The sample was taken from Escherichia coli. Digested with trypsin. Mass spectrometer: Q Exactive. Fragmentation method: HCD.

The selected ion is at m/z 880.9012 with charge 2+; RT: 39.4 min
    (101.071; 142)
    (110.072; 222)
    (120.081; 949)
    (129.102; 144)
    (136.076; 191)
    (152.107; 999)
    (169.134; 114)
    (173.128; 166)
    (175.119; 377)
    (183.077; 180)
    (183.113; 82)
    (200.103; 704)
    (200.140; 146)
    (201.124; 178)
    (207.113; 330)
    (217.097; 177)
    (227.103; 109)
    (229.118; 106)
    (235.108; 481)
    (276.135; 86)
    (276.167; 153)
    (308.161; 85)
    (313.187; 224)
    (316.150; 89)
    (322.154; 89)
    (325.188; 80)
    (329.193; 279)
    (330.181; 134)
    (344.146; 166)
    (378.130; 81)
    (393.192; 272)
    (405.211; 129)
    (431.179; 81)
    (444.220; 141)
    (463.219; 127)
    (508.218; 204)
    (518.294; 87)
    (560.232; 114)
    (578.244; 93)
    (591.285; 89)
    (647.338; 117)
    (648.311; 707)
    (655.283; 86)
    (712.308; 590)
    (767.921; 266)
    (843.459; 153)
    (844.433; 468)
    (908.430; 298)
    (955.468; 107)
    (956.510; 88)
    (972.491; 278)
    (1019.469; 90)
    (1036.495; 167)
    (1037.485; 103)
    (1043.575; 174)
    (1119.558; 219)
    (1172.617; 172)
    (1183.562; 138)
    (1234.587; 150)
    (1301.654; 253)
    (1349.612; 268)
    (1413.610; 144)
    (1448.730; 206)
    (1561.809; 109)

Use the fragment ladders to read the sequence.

The precursor appears at m/z 880.9012 with charge 2+; its neutral mass is 1759.788 Da.

y series | from C-terminus | start H2O + H+ (19.018):
y1 175.119: +156.101 = R
y2 322.154: +147.035 = M(+15.99)
y3 393.192: +71.038 = A
y4 508.218: +115.026 = D
y5 655.283: +147.065 = F
y6 712.308: +57.025 = G
y ion 908.430: +196.122 = a gap (could be P + V, in either order)
y ion 1036.495: +128.065 = Q
y ion 1183.562: +147.067 = F
y ion 1413.610: +230.048 = a gap consistent with D + D
Intact peptide (MH+) less the final y ion: 347.19 = an open gap

Start at 1.007 (a proton) and follow the b series from the N-terminus:
b2 235.108: +234.101 = a gap (could be A + Y, or F + S, or H + P, in either order)
b4 463.219: +228.111 = a gap (could be D + L/I, or E + V, or M + P, in either order)
b5 578.244: +115.025 = D

Given the precursor mass, the b ion at 235.108 and the y ion at 1413.610 break bonds that are 113.08 apart: L/I
Given the precursor mass, the b ion at 463.219 and the y ion at 1413.610 break bonds that are 115.03 apart: D

The steps fix [gap 234.101]LDDFQ[gap 196.122]GFDAM[Oxidation]R, where a mass stands for residues that they leave open. Each L may be isoleucine.

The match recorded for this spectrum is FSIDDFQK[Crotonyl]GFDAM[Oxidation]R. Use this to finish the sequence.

234.101 = FS (calculated 234.100)
196.122 = K[Crotonyl] (calculated 196.121)
Calculated mass 1759.788 Da; observed 1759.788 Da.

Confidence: 99%
Marked peaks: 101.071 -> immonium Q; 120.081 -> immonium F; 175.119 -> y1; 207.113 -> a2; 217.097 -> b2-H2O; 235.108 -> b2; 316.150 -> int. SID; 322.154 -> y2; 329.193 -> y3-CH4SO; 330.181 -> b3-H2O; 344.146 -> int. IDD; 378.130 -> int. DDF; 393.192 -> y3; 431.179 -> int. SIDD; 444.220 -> y4-CH4SO; 463.219 -> b4; 508.218 -> y4; 560.232 -> b5-H2O; 578.244 -> b5; 591.285 -> y5-CH4SO; 648.311 -> y6-CH4SO; 655.283 -> y5; 712.308 -> y6; 844.433 -> y7-CH4SO; 908.430 -> y7; 972.491 -> y8-CH4SO; 1019.469 -> y8-NH3; 1036.495 -> y8; 1119.558 -> y9-CH4SO; 1183.562 -> y9; 1234.587 -> y10-CH4SO; 1349.612 -> y11-CH4SO; 1413.610 -> y11